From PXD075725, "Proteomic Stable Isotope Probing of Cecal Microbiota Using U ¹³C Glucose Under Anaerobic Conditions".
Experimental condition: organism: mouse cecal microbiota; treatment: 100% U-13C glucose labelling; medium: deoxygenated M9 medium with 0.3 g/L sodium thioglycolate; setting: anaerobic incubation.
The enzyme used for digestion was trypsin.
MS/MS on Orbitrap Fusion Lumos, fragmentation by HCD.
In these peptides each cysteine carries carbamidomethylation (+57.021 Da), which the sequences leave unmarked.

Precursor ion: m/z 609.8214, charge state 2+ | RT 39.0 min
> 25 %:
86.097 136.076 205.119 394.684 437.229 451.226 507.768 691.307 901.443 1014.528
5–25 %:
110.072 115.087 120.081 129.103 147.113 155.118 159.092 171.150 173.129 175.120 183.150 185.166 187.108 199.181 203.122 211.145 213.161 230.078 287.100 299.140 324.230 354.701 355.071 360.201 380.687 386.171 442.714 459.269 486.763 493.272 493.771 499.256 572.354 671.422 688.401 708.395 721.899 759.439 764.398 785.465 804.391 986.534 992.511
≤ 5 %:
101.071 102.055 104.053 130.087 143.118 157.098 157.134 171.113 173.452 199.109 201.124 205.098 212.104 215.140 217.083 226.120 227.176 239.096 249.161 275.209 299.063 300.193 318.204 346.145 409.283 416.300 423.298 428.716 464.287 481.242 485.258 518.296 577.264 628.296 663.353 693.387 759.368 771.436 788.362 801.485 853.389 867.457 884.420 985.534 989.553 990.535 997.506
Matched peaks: y2 205.12 | y3 318.20 | b2 205.10 | b5 577.26 | b6 691.31 | b7 788.36 | b7++ 394.68 | b8 901.44 | b8++ 451.23 | b9 1014.53 | b9++ 507.77 | y2-H2O 187.11 | y3-H2O 300.19 | b7-NH3++ 386.17 | b8-NH3 884.42 | b8-NH3++ 442.71 | b9-NH3 997.51 | b9-NH3++ 499.26 | a9 986.53 | internal-PL-CO 183.15 | internal-LV-CO 185.17 | internal-LL-CO 199.18 | internal-PL 211.15 | internal-NP 212.10 | internal-LV 213.16 | internal-LL 227.18 | internal-PLL 324.23 | internal-PLLV 423.30 | immonium L/I 86.10 | immonium E 102.06 | immonium F 120.08
Suggested sequence: FGDKENPLLVS
Est. probability: 0.99
Runners-up: nothing close
Theoretical neutral mass: 1217.6292 Da
Explained intensity: 52%
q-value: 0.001
Neutral mass: 1217.628 Da
Termini: one end was not made by the enzyme
Order not shown by the fragments: F1-G2, D3-E5, V10-S11